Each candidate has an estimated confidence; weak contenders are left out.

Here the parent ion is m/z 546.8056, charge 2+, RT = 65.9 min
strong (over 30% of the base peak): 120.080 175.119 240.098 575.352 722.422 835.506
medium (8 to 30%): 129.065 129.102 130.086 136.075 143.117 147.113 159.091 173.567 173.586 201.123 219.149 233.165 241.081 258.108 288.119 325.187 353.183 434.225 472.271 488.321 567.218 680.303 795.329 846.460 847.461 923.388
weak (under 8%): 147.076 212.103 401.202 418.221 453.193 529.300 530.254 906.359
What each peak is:
y1: 175.119
y4: 488.321
y5: 575.352
y6: 722.422
y7: 835.506
b2: 258.108
b2-H2O: 240.098
b2-NH3: 241.081
b3-H2O: 353.183
int SL: 201.123
immonium F: 120.080
Best hit: EQLFSSLLR
How sure: firm, 99%
Modifications: none
Monoisotopic mass: 1091.5975 Da
Precursor error: -0.8 ppm
Share of listed intensity explained: 56%
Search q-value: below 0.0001
Protein: Antigen peptide transporter 2 (Tap2, P36371)
Stretches of unproven order: E1-Q2, S6-L8

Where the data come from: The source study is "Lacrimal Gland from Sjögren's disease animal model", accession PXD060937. The biological source of the sample is Mus musculus. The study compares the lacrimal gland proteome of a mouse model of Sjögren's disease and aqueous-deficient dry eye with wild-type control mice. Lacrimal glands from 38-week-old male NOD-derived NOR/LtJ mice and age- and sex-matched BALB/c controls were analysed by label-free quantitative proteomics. Experimental condition: material: lacrimal gland; strain: NOR/LtJ (NOD-derived); health: Sjögren's disease model (dry eye); time: 38 weeks of age; extract: urea lysate, S-Trap tryptic digest. Enzymatic digestion was performed using trypsin. Fragmentation: HCD; instrument: Orbitrap Fusion ETD.